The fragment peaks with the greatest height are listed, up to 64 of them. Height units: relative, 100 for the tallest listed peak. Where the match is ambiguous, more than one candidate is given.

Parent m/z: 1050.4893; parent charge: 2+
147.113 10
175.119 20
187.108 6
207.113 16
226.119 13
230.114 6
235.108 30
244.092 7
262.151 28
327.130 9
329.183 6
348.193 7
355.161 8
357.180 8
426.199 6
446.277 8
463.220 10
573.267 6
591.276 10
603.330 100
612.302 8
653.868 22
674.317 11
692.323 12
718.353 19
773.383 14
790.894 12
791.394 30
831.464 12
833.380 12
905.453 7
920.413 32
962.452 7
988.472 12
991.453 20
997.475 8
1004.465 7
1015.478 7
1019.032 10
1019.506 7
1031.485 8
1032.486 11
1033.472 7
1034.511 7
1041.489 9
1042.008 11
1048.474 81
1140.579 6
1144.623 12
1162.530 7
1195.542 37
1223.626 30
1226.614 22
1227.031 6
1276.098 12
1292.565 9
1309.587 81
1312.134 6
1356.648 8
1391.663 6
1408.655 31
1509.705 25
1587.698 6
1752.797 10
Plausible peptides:
1. AYLDQTVNFGASDDPMISR (99%)
Molecular formula: C90H138N24O32S | Theoretical neutral mass: 2098.9630 Da | Explained intensity: 67% | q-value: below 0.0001 | Measured neutral mass: 2098.964 Da | Order not fixed by the main ion series: A1-Y2, P15-I17
Fragment matches: y1+ (175.12), y2+ (262.15), y5+ (603.33), y6+ (718.35), y7+ (833.38), y8+ (920.41), y9+ (991.45), y10+ (1048.47), y11+ (1195.54), y12+ (1309.59), y13+ (1408.66), y14+ (1509.71), y16+ (1752.80), b2+ (235.11), b3+ (348.19), b4+ (463.22), b5+ (591.28), b6+ (692.32), b7+ (791.39), y12-NH3+ (1292.57), b5-H2O+ (573.27), b6-H2O+ (674.32), b7-H2O+ (773.38), a2+ (207.11), prec-H2O++ (1041.49), internal QT (230.11), internal DQ (244.09), internal QTV (329.18), internal LDQ (357.18)

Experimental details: The sample: organism: Synechococcus; treatment: cyanophage infection. The protease here was trypsin. Instrument = Q Exactive; fragmentation = HCD.